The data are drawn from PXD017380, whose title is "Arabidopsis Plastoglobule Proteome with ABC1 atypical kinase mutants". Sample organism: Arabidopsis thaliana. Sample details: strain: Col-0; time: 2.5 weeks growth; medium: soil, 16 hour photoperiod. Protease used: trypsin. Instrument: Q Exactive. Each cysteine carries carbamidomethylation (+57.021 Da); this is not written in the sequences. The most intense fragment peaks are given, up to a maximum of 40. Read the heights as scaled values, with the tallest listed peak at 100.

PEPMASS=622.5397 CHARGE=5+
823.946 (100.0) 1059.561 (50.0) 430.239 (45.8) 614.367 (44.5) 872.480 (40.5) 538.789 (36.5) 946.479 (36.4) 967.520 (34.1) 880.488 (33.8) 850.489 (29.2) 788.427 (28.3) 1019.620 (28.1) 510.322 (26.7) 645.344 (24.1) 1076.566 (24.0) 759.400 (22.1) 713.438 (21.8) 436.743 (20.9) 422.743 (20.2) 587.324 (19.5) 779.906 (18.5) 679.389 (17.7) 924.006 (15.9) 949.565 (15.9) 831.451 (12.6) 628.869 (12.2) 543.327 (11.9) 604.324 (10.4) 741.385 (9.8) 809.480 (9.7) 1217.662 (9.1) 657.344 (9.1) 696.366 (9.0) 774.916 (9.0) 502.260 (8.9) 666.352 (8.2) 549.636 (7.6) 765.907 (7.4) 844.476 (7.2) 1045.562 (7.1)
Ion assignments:
| m/z | ion |
|---|---|
| 430.239 | y4 |
| 436.743 | b8(2+) |
| 502.260 | b4 |
| 538.789 | b10(2+) |
| 543.327 | y5 |
| 549.636 | y15(3+) |
| 587.324 | y16(3+) |
| 614.367 | y6 |
| 628.869 | y12(2+) |
| 645.344 | y18(3+) |
| 666.352 | b13-H2O(2+) |
| 679.389 | y13(2+) |
| 713.438 | y7 |
| 741.385 | b7-H2O |
| 759.400 | b7 |
| 779.906 | y14-NH3(2+) |
| 788.427 | y14(2+) |
| 823.946 | y15(2+) |
| 850.489 | y8 |
| 872.480 | b8 |
| 880.488 | y16(2+) |
| 924.006 | y17(2+) |
| 946.479 | b18-H2O(2+) |
| 949.565 | y9 |
| 967.520 | y18(2+) |
| 1045.562 | y20(2+) |
| 1076.566 | b10 |
Ranking: {"LNHHLSGLFGVSSLAW(+31.99)TGHLVHVAIPASR": "probable"}
Mass error: +6.6 ppm
Cleavages seen: 18 of 28
Stretches of unproven order: L1-H4, L5-G7, G18-L20, P26-R29